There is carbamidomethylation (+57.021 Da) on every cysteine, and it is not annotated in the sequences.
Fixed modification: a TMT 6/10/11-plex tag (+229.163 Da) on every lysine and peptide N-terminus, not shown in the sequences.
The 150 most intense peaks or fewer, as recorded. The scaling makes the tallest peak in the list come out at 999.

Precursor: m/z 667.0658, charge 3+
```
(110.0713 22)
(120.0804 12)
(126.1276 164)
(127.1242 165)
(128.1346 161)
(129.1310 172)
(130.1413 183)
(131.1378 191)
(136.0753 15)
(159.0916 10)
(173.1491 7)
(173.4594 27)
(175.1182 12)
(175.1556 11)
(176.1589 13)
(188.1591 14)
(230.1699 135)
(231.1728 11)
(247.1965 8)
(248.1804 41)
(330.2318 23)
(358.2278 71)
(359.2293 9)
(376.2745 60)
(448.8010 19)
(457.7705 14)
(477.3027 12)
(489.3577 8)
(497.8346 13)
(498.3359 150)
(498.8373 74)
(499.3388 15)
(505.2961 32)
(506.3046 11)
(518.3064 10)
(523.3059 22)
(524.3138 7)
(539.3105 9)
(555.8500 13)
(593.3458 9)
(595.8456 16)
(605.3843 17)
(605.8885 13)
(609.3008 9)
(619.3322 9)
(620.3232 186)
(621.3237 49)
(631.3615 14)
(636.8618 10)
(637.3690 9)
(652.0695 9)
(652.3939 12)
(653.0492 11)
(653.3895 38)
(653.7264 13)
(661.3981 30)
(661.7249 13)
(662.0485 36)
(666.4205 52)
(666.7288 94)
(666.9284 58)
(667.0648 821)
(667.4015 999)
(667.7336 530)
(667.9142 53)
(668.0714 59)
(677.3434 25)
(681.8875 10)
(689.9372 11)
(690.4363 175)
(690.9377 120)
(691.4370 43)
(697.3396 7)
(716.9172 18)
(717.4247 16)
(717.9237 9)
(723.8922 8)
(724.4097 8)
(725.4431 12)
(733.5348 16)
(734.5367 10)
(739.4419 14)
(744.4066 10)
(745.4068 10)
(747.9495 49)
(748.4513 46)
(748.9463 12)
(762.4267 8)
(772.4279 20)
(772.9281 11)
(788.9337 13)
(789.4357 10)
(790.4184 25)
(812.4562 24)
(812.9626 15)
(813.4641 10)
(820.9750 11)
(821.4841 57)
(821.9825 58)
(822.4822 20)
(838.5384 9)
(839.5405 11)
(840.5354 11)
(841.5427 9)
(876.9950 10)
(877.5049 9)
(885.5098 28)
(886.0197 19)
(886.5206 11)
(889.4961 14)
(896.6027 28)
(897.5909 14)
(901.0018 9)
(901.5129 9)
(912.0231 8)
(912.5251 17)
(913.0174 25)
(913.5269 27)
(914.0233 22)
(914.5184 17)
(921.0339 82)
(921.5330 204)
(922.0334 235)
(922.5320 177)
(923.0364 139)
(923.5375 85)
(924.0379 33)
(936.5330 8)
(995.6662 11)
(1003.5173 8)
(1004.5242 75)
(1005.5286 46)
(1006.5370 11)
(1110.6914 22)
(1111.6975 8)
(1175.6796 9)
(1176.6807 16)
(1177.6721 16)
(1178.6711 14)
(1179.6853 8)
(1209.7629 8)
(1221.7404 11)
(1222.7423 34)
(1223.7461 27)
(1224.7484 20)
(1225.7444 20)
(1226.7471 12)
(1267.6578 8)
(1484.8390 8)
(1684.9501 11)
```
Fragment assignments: 120.0804 is imm F, 126.1276 is reporter ion, 127.1242 is reporter ion, 128.1346 is reporter ion, 129.1310 is reporter ion, 130.1413 is reporter ion, 131.1378 is reporter ion, 136.0753 is imm Y, 230.1699 is tag ion, 231.1728 is tag ion M+1, 330.2318 is a1, 358.2278 is b1, 359.2293 is b1 M+1, 376.2745 is y1, 448.8010 is y3^2, 477.3027 is a2, 498.3359 is y4^2, 498.8373 is y4^2 M+1, 499.3388 is y4^2 M+2, 505.2961 is b2, 555.8500 is y5^2, 605.3843 is y6^2, 605.8885 is y6^2 M+1, 620.3232 is b3, 621.3237 is b3 M+1, 667.0648 is precursor^3, 667.4015 is precursor^3 M+1, 667.7336 is precursor^3 M+2, 668.0714 is precursor^3 M+3, 677.3434 is b4, 690.4363 is y8^2, 690.9377 is y8^2 M+1, 691.4370 is y8^2 M+2, 733.5348 is y2, 734.5367 is y2 M+1, 739.4419 is y9-NH3^2, 747.9495 is y9^2, 748.4513 is y9^2 M+1, 748.9463 is y9^2 M+2, 812.4562 is b10^2, 812.9626 is b10^2 M+1, 813.4641 is b10^2 M+2, 821.4841 is y10^2, 821.9825 is y10^2 M+1, 822.4822 is y10^2 M+2, 889.4961 is b6, 896.6027 is y3, 995.6662 is y4, 1004.5242 is b7, 1005.5286 is b7 M+1, 1006.5370 is b7 M+2, 1110.6914 is y5, 1111.6975 is y5 M+1, 1209.7629 is y6
Best match: QFN(+0.98)GLVDVYKK [very high]
Precursor mass error: -0.1 ppm; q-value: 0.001; Residues whose order the peaks leave open: none

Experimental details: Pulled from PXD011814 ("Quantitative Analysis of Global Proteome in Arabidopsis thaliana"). Organism of origin: Arabidopsis thaliana. Conditions of this sample: material: seedling. Protein digestion was performed with trypsin. Instrument: Q Exactive; fragmentation: HCD.